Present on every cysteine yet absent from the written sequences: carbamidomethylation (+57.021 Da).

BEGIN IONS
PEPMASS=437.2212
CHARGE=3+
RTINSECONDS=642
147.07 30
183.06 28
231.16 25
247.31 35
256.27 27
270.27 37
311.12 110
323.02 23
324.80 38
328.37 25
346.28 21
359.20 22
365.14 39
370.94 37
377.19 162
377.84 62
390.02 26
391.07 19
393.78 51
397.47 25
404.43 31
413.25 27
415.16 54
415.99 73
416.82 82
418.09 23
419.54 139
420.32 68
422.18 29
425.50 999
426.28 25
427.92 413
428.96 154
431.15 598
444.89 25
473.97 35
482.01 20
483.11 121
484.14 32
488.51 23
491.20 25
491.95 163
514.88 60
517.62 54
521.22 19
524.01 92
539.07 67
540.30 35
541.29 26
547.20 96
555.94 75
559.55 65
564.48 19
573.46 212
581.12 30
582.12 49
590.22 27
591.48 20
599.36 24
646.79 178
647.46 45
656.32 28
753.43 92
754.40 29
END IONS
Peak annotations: 147.07 y(1) +K, 656.32 y(6), 753.43 y(7) +P, 377.19 y(7)++, 427.92 y(8)++ +T, 491.95 y(9)++ +Q, 311.12 b(3)-NH3, 524.01 b(10)-H2O++, 573.46 b(11)-H2O++, 547.20 y(10)-H2O++ or y(10)-NH3++, 431.15 p-H2O+++, 754.40 y(7) M+1
What it could be:
* QAQQTPDHSAVK (0.99)
Modified residues: none
Mass error: -0.3 ppm
Intensity explained: 38%
Bond coverage: 5 of 11
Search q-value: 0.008
Order taken from the database: Q1-Q3, D7-V11

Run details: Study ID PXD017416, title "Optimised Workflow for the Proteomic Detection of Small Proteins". Sampled organism(s): Bacillus subtilis subsp. subtilis str. 168. Recorded for this sample: strain: 168 trp+; material: cells; extract: Lys-C digest; method: LTQ Orbitrap Elite, CID. These are CID spectra. Fragment masses are of low resolution, good to about 0.5 m/z.